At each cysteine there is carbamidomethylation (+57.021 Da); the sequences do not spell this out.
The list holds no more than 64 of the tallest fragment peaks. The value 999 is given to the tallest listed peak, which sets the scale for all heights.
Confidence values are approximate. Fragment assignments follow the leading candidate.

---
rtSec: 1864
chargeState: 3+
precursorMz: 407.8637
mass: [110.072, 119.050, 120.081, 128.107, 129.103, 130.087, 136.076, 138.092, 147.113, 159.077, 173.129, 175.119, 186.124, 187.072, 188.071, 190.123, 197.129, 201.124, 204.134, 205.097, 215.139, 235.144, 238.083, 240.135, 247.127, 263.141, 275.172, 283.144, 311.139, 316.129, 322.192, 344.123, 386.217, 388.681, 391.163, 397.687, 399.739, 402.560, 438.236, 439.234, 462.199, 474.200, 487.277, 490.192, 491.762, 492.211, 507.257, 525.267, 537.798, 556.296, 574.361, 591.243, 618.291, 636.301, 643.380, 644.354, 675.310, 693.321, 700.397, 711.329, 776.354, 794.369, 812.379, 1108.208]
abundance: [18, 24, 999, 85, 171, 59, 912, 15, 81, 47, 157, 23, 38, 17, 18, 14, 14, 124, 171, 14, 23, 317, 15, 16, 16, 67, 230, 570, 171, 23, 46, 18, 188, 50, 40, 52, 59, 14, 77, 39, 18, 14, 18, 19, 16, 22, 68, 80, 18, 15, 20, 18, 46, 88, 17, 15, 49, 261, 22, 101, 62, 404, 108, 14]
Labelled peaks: 147.113 y1 +K, 204.134 y2 +G, 275.172 y3 +A, 138.092 y3(2+), 438.236 y4 +Y, 525.267 y5 +S, 263.141 y5(2+), 711.329 y7 +GE, 812.379 y8 +T, 311.139 b2 +FY, 129.103 y1-H2O, 130.087 y1-NH3, 186.124 y2-H2O, 507.257 y5-H2O, 636.301 y6-H2O, 693.321 y7-H2O, 794.369 y8-H2O, 397.687 y8-H2O(2+), 283.144 a2, 159.077 internal TG, 173.129 internal VT-CO, 187.072 internal GE, 201.124 internal VT, 120.081 imm(F), 136.076 imm(Y)
Possible peptides:
#1 FYVTGESYAGK 99%
PTMs: none
Chemical formula: C57H80N12O18
Theoretical neutral mass: 1220.5714 Da
Matched intensity: 77%
Bonds covered: 8 of 10
From protein: Probable serine carboxypeptidase CPVL (CPVL, Q9H3G5)
Residues: 198-208

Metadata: Taxon: Homo sapiens. Spectra were acquired by HCD fragmentation.